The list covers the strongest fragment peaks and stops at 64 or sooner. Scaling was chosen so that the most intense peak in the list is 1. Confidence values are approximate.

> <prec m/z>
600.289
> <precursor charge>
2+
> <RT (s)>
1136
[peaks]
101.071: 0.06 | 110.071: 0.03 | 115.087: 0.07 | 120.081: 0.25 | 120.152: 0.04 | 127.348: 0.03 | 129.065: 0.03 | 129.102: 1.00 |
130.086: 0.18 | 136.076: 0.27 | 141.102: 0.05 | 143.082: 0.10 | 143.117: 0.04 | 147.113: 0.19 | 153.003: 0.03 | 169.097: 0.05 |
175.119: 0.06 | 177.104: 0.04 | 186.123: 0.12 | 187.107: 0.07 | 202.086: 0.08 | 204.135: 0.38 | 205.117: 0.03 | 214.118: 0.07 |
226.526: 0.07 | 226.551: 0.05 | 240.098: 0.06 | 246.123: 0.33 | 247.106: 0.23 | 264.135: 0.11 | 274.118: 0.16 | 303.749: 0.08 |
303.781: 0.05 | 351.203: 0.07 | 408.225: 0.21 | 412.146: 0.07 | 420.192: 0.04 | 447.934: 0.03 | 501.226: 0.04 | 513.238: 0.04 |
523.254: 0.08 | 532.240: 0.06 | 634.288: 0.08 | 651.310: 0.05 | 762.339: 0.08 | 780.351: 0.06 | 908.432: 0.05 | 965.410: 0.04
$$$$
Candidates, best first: {"QYKEQDGFGK": 0.99}
Modified residues: none | Formula: C53H78N14O18 | Calculated monoisotopic mass: 1198.5619 Da | Cleavages seen: 7 of 9 | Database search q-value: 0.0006 | Neutral mass: 1198.563 Da
Matched peaks: 101.071 -> a1, 120.081 -> immonium F, 129.102 -> y1-H2O, 130.086 -> y1-NH3, 136.076 -> immonium Y, 147.113 -> y1, 186.123 -> y2-H2O, 187.107 -> y2-NH3, 204.135 -> y2, 264.135 -> a2, 274.118 -> b2-H2O, 351.203 -> y3, 408.225 -> y4, 523.254 -> y5, 532.240 -> b4-NH3, 634.288 -> y6-NH3, 651.310 -> y6, 762.339 -> y7-H2O, 780.351 -> y7

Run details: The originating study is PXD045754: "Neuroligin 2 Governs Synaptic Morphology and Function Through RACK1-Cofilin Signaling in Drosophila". Organism: Drosophila melanogaster. Experimental condition: extract: affinity pull-down. Digestion: trypsin. For these measurements the instrument was Q Exactive and fragmentation was done by HCD.